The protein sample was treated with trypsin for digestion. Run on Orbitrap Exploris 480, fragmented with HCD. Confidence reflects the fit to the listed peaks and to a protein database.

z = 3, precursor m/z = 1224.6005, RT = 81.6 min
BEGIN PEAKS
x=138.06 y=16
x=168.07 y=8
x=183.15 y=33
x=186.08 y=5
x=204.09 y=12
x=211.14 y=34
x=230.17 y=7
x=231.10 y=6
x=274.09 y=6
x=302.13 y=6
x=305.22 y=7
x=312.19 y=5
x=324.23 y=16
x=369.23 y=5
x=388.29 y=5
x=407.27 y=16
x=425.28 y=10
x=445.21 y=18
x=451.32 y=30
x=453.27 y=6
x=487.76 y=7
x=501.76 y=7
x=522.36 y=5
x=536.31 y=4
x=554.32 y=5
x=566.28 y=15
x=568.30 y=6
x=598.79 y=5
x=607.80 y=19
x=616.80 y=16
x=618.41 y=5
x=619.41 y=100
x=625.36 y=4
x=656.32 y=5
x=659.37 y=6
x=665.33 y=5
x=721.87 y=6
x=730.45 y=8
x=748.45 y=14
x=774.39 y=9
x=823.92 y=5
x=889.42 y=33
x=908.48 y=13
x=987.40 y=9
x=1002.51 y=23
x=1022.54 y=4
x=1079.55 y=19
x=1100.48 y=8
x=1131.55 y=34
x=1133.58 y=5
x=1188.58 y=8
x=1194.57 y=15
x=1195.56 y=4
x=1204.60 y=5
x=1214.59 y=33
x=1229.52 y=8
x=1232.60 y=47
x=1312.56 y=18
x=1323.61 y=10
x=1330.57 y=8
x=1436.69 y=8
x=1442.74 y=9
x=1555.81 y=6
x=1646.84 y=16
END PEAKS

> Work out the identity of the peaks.
mz,ion
451.32,y1
522.36,y2
619.41,y3
748.45,y4
908.48,y5
1022.54,y6
1079.55,y7
1194.57,y8
1323.61,y9
1436.69,y10
1646.84,y12
823.92,y12^2+
987.40,b5
1100.48,b6
1229.52,b7
1330.57,b8
730.45,y4-H2O
659.37,b3-H3PO4
774.39,b4-H3PO4
889.42,b5-H3PO4
445.21,b5-H3PO4^2+
1002.51,b6-H3PO4
501.76,b6-H3PO4^2+
1131.55,b7-H3PO4
566.28,b7-H3PO4^2+
1232.60,b8-H3PO4
1312.56,b8-H2O
616.80,b8-H3PO4^2+
665.33,b9-H3PO4^2+
1442.74,b10-H3PO4
721.87,b10-H3PO4^2+
1555.81,b11-H3PO4
183.15,internal PL-CO
211.14,internal PL
231.10,internal ET
302.13,internal TEA
312.19,internal TPL
324.23,internal PLL
425.28,internal TPLL
453.27,internal PILE
554.32,internal PLLTE
568.30,internal PILED
625.36,internal PLLTEA
305.22,tag ion

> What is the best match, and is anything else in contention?
[Acetyl]-S[Phospho]DK[TMTpro]DDIETPLLTEAAPILEDGNC[Carbamidomethyl]EPAK[TMTpro]
Est. probability: 99%
Next best: n/a

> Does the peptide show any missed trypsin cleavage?
The enzyme failed to cut after K3, giving a count of 1.